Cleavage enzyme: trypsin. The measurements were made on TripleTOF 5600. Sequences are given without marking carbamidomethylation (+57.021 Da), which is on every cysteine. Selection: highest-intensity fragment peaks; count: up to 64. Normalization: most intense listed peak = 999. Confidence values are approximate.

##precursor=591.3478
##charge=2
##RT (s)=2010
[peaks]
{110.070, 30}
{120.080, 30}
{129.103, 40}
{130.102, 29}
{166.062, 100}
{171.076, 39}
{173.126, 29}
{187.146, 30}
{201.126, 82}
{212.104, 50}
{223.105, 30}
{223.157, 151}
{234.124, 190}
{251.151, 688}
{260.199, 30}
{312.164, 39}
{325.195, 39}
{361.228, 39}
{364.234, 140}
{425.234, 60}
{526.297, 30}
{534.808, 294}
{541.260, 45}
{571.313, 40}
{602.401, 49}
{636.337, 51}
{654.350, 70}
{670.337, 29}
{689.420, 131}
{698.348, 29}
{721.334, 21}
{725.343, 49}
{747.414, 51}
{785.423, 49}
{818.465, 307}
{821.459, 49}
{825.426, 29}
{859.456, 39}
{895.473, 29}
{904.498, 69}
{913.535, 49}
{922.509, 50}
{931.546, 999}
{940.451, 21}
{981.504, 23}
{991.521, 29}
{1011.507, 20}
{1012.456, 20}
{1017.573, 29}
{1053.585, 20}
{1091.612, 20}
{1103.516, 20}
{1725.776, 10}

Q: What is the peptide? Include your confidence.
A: LHLESIQTLK
Confidence in the match: very high
Other contenders: none

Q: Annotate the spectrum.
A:
- 260.199: y2
- 689.420: y6
- 818.465: y7
- 931.546: y8
- 534.808: y9²⁺
- 251.151: b2
- 364.234: b3
- 821.459: b7
- 922.509: b8
- 129.103: y1-H2O
- 913.535: y8-H2O
- 526.297: y9-NH3²⁺
- 904.498: b8-H2O
- 1017.573: b9-H2O
- 223.157: a2
- 201.126: internal-SI
- 110.070: Imm-H

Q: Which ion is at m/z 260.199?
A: m/z 260.199 is y2: the last 2 residues (LK), charge 1+.